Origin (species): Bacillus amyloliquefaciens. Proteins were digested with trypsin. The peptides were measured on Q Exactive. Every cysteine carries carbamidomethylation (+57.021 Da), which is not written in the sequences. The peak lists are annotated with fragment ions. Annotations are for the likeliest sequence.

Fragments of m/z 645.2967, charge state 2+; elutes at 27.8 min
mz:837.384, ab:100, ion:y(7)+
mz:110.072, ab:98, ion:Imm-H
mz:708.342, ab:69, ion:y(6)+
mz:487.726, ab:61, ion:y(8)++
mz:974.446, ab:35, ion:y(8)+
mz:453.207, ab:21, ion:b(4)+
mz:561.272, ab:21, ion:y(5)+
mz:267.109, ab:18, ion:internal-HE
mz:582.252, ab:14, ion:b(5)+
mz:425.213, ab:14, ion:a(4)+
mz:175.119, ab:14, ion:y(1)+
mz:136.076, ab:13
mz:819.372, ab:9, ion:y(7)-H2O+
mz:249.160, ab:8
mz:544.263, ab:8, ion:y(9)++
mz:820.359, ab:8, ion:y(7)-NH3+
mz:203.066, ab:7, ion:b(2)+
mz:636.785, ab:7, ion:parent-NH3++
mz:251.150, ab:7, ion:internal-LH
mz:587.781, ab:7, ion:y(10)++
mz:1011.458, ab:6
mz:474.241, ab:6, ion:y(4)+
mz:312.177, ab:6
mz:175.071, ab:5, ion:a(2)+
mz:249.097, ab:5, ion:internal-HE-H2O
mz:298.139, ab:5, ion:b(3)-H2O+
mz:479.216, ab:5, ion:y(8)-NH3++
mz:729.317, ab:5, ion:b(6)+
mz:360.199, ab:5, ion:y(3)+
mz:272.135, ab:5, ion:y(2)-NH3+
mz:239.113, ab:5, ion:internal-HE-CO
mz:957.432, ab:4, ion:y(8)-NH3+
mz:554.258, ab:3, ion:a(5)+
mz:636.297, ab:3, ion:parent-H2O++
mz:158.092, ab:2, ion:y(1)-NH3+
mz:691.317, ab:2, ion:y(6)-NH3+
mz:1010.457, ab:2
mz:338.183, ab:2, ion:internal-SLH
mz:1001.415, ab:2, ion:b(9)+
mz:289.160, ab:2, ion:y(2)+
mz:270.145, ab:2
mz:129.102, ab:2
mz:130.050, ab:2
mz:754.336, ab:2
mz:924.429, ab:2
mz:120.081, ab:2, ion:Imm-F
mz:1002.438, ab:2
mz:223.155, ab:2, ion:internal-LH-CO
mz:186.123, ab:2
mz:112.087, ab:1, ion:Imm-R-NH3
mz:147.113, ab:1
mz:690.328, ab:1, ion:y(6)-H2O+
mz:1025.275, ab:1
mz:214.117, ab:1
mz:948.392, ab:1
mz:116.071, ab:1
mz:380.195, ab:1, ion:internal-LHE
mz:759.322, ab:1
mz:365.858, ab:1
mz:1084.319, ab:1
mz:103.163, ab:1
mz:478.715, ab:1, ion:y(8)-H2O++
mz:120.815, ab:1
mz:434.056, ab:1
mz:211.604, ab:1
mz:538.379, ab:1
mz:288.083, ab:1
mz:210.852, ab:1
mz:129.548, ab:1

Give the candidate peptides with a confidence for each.
DSLHEFSNANR [high]

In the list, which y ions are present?
y1, y2, y3, y4, y5, y6, y7, y8, y9 and y10.

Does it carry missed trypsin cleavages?
Missed cleavages: none.

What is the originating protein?
GatB/YqeY domain-containing protein (BKP66_12810, A0AAP3YBM0), residues 63 to 73.

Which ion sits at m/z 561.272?
The peak at m/z 561.272 belongs to y(5)+, i.e. the last 5 residues (SNANR), charge 1+.